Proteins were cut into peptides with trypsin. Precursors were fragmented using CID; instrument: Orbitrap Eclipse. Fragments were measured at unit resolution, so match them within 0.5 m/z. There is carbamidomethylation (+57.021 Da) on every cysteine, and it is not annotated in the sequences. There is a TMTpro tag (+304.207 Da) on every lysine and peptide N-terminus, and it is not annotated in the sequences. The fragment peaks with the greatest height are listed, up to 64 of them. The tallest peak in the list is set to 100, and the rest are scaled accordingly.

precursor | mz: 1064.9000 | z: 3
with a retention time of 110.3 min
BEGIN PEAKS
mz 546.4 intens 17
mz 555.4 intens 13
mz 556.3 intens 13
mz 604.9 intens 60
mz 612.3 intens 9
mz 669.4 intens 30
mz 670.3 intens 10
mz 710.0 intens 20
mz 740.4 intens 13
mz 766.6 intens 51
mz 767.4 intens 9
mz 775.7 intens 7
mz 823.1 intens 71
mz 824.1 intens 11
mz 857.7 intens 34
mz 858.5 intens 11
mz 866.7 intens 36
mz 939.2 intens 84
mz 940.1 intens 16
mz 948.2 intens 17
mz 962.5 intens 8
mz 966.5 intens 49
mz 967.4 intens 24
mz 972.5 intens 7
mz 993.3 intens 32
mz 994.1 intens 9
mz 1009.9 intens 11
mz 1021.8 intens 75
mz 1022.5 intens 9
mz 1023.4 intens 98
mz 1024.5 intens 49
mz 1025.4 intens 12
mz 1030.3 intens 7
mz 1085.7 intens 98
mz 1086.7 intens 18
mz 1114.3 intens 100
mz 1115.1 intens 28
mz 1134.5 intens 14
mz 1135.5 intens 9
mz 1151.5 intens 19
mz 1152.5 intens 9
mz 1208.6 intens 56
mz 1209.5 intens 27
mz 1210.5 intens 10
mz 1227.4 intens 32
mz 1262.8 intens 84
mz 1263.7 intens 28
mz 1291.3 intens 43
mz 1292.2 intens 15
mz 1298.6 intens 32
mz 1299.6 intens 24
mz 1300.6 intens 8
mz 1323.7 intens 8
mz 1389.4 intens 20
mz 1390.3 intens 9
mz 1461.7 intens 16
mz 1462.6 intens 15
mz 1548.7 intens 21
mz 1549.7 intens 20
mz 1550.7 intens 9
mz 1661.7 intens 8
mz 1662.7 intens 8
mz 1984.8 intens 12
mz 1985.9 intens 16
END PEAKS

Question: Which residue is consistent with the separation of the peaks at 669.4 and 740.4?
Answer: The peaks are 71.0 apart, matching alanine (A) with residue mass 71.0.

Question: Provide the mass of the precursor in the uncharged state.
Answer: Subtract 1.00728 from the m/z and multiply the result by 3: 3191.678 Da.

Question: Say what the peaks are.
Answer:
612.3 y5
669.4 y6
740.4 y7
966.5 y9
1023.4 y10
1151.5 y11
1298.6 y12
1461.7 y13
1548.7 y14
1661.7 y15
993.3 y18++
555.4 b9++
1208.6 b10
604.9 b10++
710.0 b12++
766.6 b13++
823.1 b14++
866.7 b15++
948.2 b16++
1021.8 b17++
1085.7 b18++
1114.3 b19++
1227.4 b21++
1262.8 b22++
1291.3 b23++
1389.4 b25++
972.5 b26+++
1009.9 b27+++
1134.5 y11-NH3
857.7 b15-H2O++
939.2 b16-H2O++
670.3 y6 M+1
967.4 y9 M+1
1024.5 y10 M+1
1135.5 y11-NH3 M+1
1152.5 y11 M+1
1209.5 b10 M+1
1299.6 y12 M+1
1462.6 y13 M+1
1549.7 y14 M+1
1662.7 y15 M+1

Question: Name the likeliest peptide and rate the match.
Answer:
1. HNPGGPSSAVPLLLSYFQGPEAGPVHLF (prob. 99%)